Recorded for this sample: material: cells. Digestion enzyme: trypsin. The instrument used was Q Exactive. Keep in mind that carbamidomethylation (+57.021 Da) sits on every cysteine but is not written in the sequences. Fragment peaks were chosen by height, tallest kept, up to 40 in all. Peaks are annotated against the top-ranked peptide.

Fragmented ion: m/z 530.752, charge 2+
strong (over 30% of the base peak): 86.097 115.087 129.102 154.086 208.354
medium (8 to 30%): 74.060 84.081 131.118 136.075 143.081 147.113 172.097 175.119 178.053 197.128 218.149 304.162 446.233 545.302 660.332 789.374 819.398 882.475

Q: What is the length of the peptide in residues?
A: Residues: 10.

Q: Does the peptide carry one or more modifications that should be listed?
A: No, there is none to report.

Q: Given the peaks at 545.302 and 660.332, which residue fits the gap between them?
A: With a residue mass of 115.027, aspartate (D) matches the gap of 115.030.

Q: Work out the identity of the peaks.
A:
175.12	y1
304.16	y2
446.23	y4
545.30	y5
660.33	y6
789.37	y7
143.08	b2
115.09	a2

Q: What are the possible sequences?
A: AAEEDVAAER (prob. 99%)

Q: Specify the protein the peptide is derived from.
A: ATPase (RAM_20990, A0A9R0NXW7), residues 506 to 515.

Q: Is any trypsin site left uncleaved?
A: No.